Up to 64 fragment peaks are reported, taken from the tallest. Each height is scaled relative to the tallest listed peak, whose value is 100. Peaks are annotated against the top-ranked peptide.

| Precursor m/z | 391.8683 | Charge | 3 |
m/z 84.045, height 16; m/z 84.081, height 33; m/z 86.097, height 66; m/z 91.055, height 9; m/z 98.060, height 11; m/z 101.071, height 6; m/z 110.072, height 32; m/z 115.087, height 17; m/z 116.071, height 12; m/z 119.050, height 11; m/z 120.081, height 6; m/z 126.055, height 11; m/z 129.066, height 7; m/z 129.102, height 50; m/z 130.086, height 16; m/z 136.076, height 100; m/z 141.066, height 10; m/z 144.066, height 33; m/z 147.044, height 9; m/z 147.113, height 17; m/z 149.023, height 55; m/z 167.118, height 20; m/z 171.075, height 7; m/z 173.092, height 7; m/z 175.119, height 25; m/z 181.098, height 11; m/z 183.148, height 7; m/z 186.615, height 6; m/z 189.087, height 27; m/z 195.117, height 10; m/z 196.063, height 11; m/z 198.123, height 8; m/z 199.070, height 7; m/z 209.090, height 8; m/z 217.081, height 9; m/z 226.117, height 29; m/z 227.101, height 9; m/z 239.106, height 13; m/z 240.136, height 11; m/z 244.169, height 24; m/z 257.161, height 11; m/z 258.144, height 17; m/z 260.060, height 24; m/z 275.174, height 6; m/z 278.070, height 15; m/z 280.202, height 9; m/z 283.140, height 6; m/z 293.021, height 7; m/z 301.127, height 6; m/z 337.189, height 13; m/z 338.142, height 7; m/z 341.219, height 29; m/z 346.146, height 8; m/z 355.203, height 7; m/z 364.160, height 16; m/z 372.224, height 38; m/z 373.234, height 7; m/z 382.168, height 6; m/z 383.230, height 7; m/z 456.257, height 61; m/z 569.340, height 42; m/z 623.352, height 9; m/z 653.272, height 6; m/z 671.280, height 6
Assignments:
mz,ion
147.113,y1 +K
275.174,y2 +Q
372.224,y3 +P
186.615,y3++
144.066,b1 +[Acetyl]-T
382.168,b3 +TH
129.102,y1-H2O
130.086,y1-NH3
257.161,y2-H2O
258.144,y2-NH3
355.203,y3-NH3
227.101,b2-H2O
364.160,b3-H2O
671.280,b6-H2O
116.071,a1
84.045,imm. Q-NH3
84.081,imm. K-NH3
86.097,imm. L/I
101.071,imm. Q
110.072,imm. H
136.076,imm. Y
Top candidate: [Acetyl]-TTHYGSLPQK (good)
Modified residues: acetylation on the N-terminus
Formula: C52H80N14O17
Calculated mass: 1172.5826 Da
Backbone bonds with an ion: 5 of 9
Protein: Myelin basic protein (Mbp, P04370)
Neutral mass: 1172.583 Da
Stretches of unproven order: T2-H3, Y4-L7

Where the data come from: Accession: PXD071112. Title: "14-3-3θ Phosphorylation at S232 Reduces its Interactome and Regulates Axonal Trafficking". Sample: Mus musculus. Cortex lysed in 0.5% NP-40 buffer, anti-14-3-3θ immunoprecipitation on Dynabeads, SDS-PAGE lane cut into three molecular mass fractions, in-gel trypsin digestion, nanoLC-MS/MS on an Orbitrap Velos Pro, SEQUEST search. Sample details: material: cerebral cortex; genotype: Cre control; sex: male; time: 3 months of age; extract: anti-14-3-3θ immunoprecipitation. Peptides were generated by digestion with trypsin. Recorded with HCD fragmentation (instrument: LTQ Orbitrap Velos).